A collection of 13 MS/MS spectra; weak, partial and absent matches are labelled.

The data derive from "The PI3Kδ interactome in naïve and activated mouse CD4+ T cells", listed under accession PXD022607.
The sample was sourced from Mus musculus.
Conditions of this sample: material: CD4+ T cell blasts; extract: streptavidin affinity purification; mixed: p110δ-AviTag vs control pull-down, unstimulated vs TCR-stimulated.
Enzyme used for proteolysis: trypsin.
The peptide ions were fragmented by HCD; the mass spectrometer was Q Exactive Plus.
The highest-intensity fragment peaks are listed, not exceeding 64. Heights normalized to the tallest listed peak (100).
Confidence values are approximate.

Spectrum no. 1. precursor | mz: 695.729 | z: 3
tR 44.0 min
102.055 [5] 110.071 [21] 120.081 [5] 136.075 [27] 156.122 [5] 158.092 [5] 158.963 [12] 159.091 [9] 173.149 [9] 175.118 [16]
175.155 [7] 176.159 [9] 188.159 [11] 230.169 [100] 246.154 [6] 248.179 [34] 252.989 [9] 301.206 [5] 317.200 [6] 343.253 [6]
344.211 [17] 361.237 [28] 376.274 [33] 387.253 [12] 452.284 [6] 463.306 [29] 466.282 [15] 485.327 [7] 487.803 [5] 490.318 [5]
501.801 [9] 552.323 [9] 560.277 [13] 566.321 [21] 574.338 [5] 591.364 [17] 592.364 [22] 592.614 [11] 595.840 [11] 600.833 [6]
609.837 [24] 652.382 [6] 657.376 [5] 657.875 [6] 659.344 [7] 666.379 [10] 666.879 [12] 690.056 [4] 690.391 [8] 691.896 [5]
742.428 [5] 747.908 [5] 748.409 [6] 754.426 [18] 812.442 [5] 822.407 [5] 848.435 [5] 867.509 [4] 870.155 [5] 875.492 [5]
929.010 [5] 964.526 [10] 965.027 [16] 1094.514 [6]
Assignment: (+229.16)-SK(+229.16)AE(+57.02)AESLYQSK(+229.16), 70%; something unlisted, 30%
Observed mass: 2084.165 Da
Peak assignments: y1 at 376.27, y2 at 463.31, y3 at 591.36, y4 at 754.43, y5 at 867.51, b1 at 317.20, b4++ at 466.28, b5++ at 501.80, b6++ at 566.32, b7++ at 609.84, b8++ at 666.38, b9++ at 747.91, y3-NH3 at 574.34, b7-H2O++ at 600.83, b8-H2O++ at 657.38, precursor-NH3+++ at 690.06, imm E at 102.06, imm Y at 136.08, whole tag at 230.17, b8-H2O++ 13C at 657.88, b8++ 13C at 666.88, precursor-NH3+++ 13C at 690.39, b9++ 13C at 748.41

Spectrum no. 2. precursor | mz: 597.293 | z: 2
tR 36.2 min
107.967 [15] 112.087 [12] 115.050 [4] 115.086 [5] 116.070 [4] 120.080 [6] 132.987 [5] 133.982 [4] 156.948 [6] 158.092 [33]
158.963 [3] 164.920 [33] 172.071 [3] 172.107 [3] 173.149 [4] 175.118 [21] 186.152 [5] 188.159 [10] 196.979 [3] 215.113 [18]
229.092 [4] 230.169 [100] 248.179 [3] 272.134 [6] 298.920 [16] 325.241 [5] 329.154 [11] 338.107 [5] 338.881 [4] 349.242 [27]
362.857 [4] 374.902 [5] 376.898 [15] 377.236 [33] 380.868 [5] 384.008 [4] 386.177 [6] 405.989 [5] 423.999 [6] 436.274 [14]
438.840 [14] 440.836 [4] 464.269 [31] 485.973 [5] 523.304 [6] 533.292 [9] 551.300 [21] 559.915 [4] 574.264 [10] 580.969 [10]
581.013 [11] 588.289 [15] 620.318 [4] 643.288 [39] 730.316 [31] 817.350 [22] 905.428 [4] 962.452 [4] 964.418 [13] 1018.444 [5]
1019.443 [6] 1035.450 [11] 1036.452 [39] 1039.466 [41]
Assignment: (+229.16)-FSSS(-18.01)GGGGGGGR, 90%
Explained intensity: 59% | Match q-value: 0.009 | Organism: Homo sapiens | Observed mass: 1192.571 Da
Peak assignments: y1 at 175.12, y8 at 574.26, y9 at 643.29, y10 at 730.32, y11 at 817.35, b1 at 377.24, b2 at 464.27, b3 at 551.30, b4 at 620.32, b9 at 905.43, b10 at 962.45, y1-NH3 at 158.09, y2-NH3 at 215.11, y3-NH3 at 272.13, y4-NH3 at 329.15, y5-NH3 at 386.18, b3-H2O at 533.29, a1 at 349.24, a2 at 436.27, a3 at 523.30, precursor-H2O++ at 588.29, int(GG) at 115.05, int(GGG) at 172.07, int(GGGG) at 229.09, imm R-NH3 at 112.09, imm F at 120.08, whole tag at 230.17

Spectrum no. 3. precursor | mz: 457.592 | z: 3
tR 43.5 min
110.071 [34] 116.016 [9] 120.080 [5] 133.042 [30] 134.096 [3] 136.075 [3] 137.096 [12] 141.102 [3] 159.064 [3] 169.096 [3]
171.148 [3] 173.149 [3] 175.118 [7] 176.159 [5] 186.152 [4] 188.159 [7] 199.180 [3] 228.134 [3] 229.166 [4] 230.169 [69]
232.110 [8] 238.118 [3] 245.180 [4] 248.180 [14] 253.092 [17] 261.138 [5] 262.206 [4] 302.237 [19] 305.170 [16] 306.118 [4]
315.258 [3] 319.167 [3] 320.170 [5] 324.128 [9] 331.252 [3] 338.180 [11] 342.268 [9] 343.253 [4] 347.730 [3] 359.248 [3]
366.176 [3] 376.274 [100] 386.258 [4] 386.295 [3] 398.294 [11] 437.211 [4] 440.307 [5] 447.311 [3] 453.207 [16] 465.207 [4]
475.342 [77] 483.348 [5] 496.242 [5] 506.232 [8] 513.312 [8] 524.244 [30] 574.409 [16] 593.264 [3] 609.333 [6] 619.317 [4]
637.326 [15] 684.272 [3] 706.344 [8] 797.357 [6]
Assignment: SLHDALC(+57.02)VVK(+229.16), 99%
Explained intensity: 66% | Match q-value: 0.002 | Observed mass: 1369.754 Da
Peak assignments: y1 at 376.27, y2 at 475.34, y3 at 574.41, b3 at 338.18, b4 at 453.21, b5 at 524.24, b6 at 637.33, b6++ at 319.17, b7 at 797.36, y1-NH3 at 359.25, b3-H2O at 320.17, b5-H2O at 506.23, b6-H2O at 619.32, a6 at 609.33, int(HD) at 253.09, int(HDA) at 324.13, int(LHD) at 366.18, int(LHDA) at 437.21, imm H at 110.07, imm C(cam) at 133.04, whole tag at 230.17

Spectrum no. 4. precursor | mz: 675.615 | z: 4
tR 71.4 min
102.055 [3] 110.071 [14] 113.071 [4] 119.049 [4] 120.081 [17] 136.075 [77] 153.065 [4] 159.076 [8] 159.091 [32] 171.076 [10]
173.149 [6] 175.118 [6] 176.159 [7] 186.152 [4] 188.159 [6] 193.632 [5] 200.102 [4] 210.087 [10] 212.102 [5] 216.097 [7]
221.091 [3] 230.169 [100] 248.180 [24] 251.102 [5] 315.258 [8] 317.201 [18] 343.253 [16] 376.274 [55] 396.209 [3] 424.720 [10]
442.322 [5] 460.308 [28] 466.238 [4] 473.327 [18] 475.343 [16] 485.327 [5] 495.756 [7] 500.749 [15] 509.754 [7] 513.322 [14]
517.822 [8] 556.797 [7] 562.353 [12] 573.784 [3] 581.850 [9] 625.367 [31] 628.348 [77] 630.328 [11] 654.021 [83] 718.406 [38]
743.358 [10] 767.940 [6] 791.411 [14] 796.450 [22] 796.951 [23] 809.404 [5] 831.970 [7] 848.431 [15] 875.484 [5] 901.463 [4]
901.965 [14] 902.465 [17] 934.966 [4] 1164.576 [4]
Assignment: (+229.16)-SPVDYGTSAGVWSQDK(+229.16)WK(+229.16) as its M+1 isotope, 99%
Explained intensity: 61% | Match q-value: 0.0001 | Organism: Mus musculus | Observed mass: 2698.431 Da (M+1 peak)
Peak assignments: y1 at 376.27, y2 at 562.35, y3++ at 460.31, y4++ at 517.82, y5++ at 581.85, y6++ at 625.37, y7++ at 718.41, y8++ at 767.94, y9++ at 796.45, y10++ at 831.97, y11++ at 875.48, b1 at 317.20, b3 at 513.32, b4 at 628.35, b5 at 791.41, b6 at 848.43, b10 at 1164.58, a3 at 485.33, int(GT) at 159.08, int(SQ) at 216.10, int(YG) at 221.09, imm Y at 136.08, imm W at 159.09, whole tag at 230.17, y9++ 13C at 796.95

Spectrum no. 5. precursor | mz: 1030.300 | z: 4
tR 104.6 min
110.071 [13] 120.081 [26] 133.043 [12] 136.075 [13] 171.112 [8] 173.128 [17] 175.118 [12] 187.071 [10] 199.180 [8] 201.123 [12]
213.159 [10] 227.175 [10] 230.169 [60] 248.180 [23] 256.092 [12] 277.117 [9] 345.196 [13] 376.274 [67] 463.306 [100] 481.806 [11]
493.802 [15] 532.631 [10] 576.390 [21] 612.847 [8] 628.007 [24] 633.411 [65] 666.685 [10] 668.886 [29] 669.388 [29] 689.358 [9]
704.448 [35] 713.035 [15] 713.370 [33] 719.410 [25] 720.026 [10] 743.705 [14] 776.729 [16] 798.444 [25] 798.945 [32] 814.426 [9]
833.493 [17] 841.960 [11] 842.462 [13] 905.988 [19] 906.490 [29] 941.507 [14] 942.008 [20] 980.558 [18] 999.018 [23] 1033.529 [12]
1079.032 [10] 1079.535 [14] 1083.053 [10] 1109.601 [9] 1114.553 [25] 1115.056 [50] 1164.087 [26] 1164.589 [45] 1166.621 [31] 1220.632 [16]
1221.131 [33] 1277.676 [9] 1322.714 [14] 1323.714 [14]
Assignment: (+229.16)-DFIK(+229.16)NM(+15.99)ITGTSQADC(+57.02)AVLIVAAGVGEFEAGISK(+229.16) as its M+2 isotope, 99%
Explained intensity: 80% | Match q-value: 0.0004 | Observed mass: 4117.171 Da (M+2 peak)
Peak assignments: y1 at 376.27, y2 at 463.31, y3 at 576.39, y4 at 633.41, y5 at 704.45, y6 at 833.49, y7 at 980.56, y8 at 1109.60, y9 at 1166.62, y11 at 1322.71, b1 at 345.20, b4++ at 481.81, b7++ at 668.89, b8++ at 719.41, b10++ at 798.44, b11++ at 841.96, b12++ at 905.99, b13++ at 941.51, b14++ at 999.02, b15++ at 1079.03, b16++ at 1114.55, b17++ at 1164.09, b18++ at 1220.63, int(AV) at 171.11, int(IS-CO) at 173.13, int(AD) at 187.07, int(LI-CO) at 199.18, int(IS) at 201.12, int(VL) at 213.16, int(LI) at 227.18, int(EF) at 277.12, imm F at 120.08, imm C(cam) at 133.04, whole tag at 230.17, b7++ 13C at 669.39, b10++ 13C at 798.95, b11++ 13C at 842.46, b12++ 13C at 906.49, b13++ 13C at 942.01, b15++ 13C at 1079.54, b16++ 13C at 1115.06, b17++ 13C at 1164.59, b18++ 13C at 1221.13, y11 13C at 1323.71

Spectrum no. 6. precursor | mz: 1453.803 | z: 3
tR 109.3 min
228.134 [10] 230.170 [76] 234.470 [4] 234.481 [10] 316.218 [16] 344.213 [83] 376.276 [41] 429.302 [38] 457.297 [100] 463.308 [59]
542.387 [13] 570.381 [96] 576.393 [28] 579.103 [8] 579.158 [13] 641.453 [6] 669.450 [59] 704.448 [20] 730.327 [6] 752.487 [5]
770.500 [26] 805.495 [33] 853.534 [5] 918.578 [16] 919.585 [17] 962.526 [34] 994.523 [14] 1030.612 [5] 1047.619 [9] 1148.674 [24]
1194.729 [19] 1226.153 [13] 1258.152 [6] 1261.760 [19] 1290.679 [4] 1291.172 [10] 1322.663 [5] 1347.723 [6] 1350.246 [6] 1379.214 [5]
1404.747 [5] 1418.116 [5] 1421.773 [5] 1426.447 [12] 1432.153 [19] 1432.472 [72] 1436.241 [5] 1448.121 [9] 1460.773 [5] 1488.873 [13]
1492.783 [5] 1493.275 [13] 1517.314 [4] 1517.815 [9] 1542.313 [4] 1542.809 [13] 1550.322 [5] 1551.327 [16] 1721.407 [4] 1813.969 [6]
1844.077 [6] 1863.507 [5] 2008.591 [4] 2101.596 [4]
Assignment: (+229.16)-NLLVTM(+15.99)LIDQLC(+57.02)GRDPTLTDELLNILTELTQLSK(+229.16) as its M+1 isotope, 95%
Explained intensity: 76% | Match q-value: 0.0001 | Organism: Mus musculus | Observed mass: 4358.387 Da (M+1 peak)
Peak assignments: y1 at 376.28, y2 at 463.31, y3 at 576.39, y4 at 704.45, y5 at 805.50, y6 at 918.58, y7 at 1047.62, y8 at 1148.67, y9 at 1261.76, y11 at 1488.87, y14 at 1844.08, y22++ at 1350.25, y28++ at 1721.41, b1 at 344.21, b2 at 457.30, b3 at 570.38, b4 at 669.45, b5 at 770.50, b7 at 1030.61, b15++ at 994.52, b20++ at 1258.15, b21++ at 1322.66, b22++ at 1379.21, b24++ at 1492.78, y23-NH3++ at 1421.77, y25-NH3++ at 1542.31, b5-H2O at 752.49, b6-CH4SO at 853.53, b9-CH4SO at 1194.73, a1 at 316.22, a2 at 429.30, a3 at 542.39, a4 at 641.45, int(LN) at 228.13, whole tag at 230.17, y6 13C at 919.59, b24++ 13C at 1493.28, y25-NH3++ 13C at 1542.81

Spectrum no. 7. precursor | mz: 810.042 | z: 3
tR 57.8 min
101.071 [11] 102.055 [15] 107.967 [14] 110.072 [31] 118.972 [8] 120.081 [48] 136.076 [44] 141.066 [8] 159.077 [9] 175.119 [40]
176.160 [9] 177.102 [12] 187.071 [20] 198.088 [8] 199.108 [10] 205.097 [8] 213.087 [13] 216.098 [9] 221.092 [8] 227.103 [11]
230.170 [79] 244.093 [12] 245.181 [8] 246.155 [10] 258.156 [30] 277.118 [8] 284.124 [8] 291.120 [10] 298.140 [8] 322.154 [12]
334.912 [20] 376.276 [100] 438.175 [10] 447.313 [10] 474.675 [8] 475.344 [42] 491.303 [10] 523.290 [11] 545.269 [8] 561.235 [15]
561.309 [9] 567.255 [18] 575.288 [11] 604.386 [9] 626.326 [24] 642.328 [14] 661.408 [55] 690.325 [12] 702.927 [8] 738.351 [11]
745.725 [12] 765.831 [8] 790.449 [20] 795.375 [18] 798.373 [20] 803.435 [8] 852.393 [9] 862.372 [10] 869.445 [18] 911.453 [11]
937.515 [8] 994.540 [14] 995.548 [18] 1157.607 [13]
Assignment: (+229.16)-TTEAM(+31.99)GTGSGEGLLGDGPVDM(+15.99)R, 40%; something unlisted, 60%
Observed mass: 2427.104 Da
Peak assignments: y1 at 175.12, y2 at 322.15, y6 at 690.33, y8 at 862.37, y15++ at 738.35, b3 at 561.31, b5 at 795.38, b6 at 852.39, y2-CH4SO at 258.16, y6-CH4SO at 626.33, y8-CH4SO at 798.37, y9-CH4SO at 911.45, imm E at 102.06, whole tag at 230.17

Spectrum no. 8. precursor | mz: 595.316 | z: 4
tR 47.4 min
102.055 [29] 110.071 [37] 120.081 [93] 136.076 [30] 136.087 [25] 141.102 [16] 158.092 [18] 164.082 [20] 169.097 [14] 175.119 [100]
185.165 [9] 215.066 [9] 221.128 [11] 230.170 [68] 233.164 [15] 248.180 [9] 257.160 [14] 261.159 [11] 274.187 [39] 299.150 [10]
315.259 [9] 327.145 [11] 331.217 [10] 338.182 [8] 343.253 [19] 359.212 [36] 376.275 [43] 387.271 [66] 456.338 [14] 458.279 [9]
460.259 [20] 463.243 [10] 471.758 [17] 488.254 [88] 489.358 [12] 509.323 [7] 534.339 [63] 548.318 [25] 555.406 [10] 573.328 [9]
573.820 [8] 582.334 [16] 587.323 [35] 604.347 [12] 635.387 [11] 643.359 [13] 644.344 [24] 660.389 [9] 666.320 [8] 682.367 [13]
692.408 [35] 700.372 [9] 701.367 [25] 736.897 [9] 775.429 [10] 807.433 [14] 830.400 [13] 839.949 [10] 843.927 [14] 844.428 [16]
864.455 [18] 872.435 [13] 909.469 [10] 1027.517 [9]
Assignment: (+229.16)-EEVNERLRDTPDGTFLVR as its M+3 isotope, 99%
Explained intensity: 57% | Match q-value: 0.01 | Organism: Mus musculus | Observed mass: 2377.235 Da (M+3 peak)
Peak assignments: y1 at 175.12, y2 at 274.19, y3 at 387.27, y4 at 534.34, y5 at 635.39, y6 at 692.41, y7 at 807.43, b1 at 359.21, b2 at 488.25, b3 at 587.32, b4 at 701.37, b5 at 830.40, y1-NH3 at 158.09, y2-NH3 at 257.16, a1 at 331.22, a2 at 460.26, int(FL-CO) at 233.16, int(FL) at 261.16, imm E at 102.06, imm F at 120.08, whole tag at 230.17

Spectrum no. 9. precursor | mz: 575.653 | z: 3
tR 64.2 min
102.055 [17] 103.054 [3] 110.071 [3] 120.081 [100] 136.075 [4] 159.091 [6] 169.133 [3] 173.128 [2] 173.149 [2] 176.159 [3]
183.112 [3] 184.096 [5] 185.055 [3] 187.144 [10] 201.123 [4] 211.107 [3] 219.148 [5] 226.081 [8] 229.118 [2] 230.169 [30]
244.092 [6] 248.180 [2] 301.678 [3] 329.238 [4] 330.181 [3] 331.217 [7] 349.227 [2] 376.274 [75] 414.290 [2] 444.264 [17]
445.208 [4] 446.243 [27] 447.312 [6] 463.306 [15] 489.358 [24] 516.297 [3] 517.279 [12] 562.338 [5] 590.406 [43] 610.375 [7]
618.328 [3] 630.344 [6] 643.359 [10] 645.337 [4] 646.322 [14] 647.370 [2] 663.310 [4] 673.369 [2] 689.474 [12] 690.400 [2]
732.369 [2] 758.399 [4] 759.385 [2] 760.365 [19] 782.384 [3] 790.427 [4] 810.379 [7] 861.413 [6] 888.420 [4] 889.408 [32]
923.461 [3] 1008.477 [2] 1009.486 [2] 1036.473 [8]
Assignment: (+229.16)-TN(+0.98)AENEFVTIK(+229.16), 99%
Explained intensity: 71% | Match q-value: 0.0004 | Observed mass: 1723.937 Da
Peak assignments: y1 at 376.27, y2 at 489.36, y3 at 590.41, y4 at 689.47, b1 at 331.22, b2 at 446.24, b3 at 517.28, b4 at 646.32, b5 at 760.37, b6 at 889.41, b7 at 1036.47, a4 at 618.33, a5 at 732.37, a6 at 861.41, a7 at 1008.48, int(VT-CO) at 173.13, int(VT-H2O) at 183.11, int(VT) at 201.12, int(EN-H2O) at 226.08, int(EN) at 244.09, imm E at 102.06, imm F at 120.08, whole tag at 230.17, a7 13C at 1009.49

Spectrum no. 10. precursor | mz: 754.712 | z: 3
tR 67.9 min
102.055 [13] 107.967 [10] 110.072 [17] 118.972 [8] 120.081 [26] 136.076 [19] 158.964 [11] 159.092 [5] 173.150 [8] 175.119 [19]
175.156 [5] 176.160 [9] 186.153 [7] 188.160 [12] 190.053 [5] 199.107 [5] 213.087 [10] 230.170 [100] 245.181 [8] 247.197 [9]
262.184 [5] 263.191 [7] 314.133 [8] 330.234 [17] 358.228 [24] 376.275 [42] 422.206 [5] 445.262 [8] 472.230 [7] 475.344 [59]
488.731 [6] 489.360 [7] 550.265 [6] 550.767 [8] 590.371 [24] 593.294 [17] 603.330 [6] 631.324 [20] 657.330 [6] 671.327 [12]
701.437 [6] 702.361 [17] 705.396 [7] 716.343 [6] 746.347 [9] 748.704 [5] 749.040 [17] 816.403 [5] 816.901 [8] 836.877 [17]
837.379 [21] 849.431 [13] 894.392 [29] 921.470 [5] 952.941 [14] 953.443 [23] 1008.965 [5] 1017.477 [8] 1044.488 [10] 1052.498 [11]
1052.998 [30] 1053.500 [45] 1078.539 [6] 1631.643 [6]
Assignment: (+229.16)-QSGEAFVELESEDDVK(+229.16), carrying a sodium ion in place of a proton (+21.982 Da) at an undetermined site, 90%
Organism: Mus musculus | Observed mass: 2261.114 Da
Peak assignments: y1 at 376.28, y2 at 475.34, y3 at 590.37, y4 at 705.40, y6 at 921.47, y12++ at 816.40, y15++ at 952.94, b1 at 358.23, b2 at 445.26, b4 at 631.32, b5 at 702.36, b6 at 849.43, a1 at 330.23, a4 at 603.33, precursor-H2O+++ at 748.70, precursor-NH3+++ at 749.04, imm E at 102.06, imm F at 120.08, whole tag at 230.17, y12++ 13C at 816.90, y15++ 13C at 953.44

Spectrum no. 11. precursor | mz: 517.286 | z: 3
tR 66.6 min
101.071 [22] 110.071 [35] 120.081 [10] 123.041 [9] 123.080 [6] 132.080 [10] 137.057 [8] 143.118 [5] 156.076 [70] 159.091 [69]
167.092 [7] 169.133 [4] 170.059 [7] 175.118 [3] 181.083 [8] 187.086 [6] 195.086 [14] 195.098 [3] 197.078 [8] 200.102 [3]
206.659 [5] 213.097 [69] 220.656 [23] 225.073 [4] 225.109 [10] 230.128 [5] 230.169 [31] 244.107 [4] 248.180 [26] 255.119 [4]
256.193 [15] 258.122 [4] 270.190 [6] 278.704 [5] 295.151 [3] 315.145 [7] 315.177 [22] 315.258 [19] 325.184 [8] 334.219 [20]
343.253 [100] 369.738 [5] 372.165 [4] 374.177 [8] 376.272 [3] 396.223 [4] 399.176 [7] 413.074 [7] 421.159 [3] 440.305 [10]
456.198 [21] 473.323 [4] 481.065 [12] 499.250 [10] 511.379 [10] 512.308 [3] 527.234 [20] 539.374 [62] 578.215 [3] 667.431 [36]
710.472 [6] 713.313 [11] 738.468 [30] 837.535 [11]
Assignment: (+229.16)-IPVQAVWAGWGH, 99%
Explained intensity: 70% | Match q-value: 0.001 | Observed mass: 1548.836 Da
Peak assignments: y1 at 156.08, y2 at 213.10, y3 at 399.18, y4 at 456.20, y5 at 527.23, y6 at 713.31, b1 at 343.25, b2 at 440.31, b3 at 539.37, b4 at 667.43, b5 at 738.47, b6 at 837.54, y2-H2O at 195.09, a1 at 315.26, a3 at 511.38, a5 at 710.47, int(QA) at 200.10, int(WA-CO) at 230.13, int(GW) at 244.11, int(WA) at 258.12, int(WAG) at 315.15, int(PVQ) at 325.18, int(AGWG) at 372.17, int(PVQA) at 396.22, imm Q at 101.07, imm H at 110.07, imm W at 159.09, whole tag at 230.17

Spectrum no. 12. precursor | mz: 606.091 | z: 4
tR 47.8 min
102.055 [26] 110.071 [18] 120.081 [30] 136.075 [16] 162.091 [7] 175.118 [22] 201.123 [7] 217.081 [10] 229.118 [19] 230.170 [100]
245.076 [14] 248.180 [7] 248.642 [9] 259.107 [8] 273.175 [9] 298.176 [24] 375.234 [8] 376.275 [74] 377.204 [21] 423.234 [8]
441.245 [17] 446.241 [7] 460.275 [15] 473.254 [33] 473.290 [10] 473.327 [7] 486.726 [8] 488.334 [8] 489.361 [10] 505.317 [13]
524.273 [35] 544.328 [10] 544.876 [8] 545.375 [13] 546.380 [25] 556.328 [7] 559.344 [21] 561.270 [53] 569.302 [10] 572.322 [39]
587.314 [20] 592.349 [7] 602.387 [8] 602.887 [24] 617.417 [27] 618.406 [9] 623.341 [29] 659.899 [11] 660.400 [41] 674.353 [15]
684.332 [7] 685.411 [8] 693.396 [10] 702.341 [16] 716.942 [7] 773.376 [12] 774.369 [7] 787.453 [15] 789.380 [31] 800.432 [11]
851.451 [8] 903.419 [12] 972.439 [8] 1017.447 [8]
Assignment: (+229.16)-GGEVLDSSQDDIK(+229.16)LEK(+229.16) as its M+1 isotope, 99%
Explained intensity: 38% | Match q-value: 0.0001 | Organism: Mus musculus | Observed mass: 2420.335 Da (M+1 peak)
Peak assignments: y1 at 376.28, y2 at 505.32, y3 at 618.41, y4++ at 488.33, y5++ at 544.88, y6++ at 602.39, y7++ at 659.90, b3 at 473.25, b4 at 572.32, b5 at 685.41, b6 at 800.43, a4 at 544.33, imm E at 102.06, whole tag at 230.17, y5++ 13C at 545.38, y6++ 13C at 602.89, y7++ 13C at 660.40

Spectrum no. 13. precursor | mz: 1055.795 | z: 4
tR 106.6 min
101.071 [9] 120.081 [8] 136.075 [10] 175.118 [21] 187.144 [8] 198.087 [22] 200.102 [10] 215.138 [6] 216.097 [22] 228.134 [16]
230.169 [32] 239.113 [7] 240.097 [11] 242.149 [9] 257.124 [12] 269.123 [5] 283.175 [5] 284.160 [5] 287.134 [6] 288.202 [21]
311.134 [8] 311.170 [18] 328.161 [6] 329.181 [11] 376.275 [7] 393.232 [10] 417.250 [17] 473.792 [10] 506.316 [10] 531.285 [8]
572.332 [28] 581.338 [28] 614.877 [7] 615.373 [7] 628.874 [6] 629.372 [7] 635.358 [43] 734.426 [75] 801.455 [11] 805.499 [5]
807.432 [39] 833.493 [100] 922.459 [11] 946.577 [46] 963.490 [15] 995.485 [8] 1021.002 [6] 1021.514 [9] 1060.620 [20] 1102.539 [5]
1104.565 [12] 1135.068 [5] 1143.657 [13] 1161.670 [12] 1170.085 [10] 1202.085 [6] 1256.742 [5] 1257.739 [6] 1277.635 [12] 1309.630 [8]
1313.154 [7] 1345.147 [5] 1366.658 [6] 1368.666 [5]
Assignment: (+229.16)-YLEVVLNTLQQASQAQVDK(+229.16)SDFDM(+15.99)VDYLNELR as its M+1 isotope, 98%
Explained intensity: 80% | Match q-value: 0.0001 | Organism: Mus musculus | Observed mass: 4219.151 Da (M+1 peak)
Peak assignments: y1 at 175.12, y2 at 288.20, y4 at 531.29, y6 at 807.43, y7 at 922.46, y14++ at 995.49, y16++ at 1102.54, y18++ at 1202.09, y20++ at 1309.63, y21++ at 1345.15, b1 at 393.23, b2 at 506.32, b3 at 635.36, b4 at 734.43, b5 at 833.49, b6 at 946.58, b7 at 1060.62, b8 at 1161.67, y9-CH4SO at 1104.57, y11-CH4SO at 1366.66, y14-CH4SO++ at 963.49, y18-CH4SO++ at 1170.09, y20-CH4SO++ at 1277.64, y21-CH4SO++ at 1313.15, b8-H2O at 1143.66, b9-H2O at 1256.74, a5 at 805.50, int(TL-CO) at 187.14, int(NT-H2O) at 198.09, int(QA) at 200.10, int(TL) at 215.14, int(NT) at 216.10, int(LN) at 228.13, int(LQ) at 242.15, int(QQ) at 257.12, int(QAS-H2O) at 269.12, int(QAS) at 287.13, int(LNT-H2O) at 311.17, int(QQA) at 328.16, int(LNT) at 329.18, imm Q at 101.07, imm F at 120.08, imm Y at 136.08, whole tag at 230.17, b9-H2O 13C at 1257.74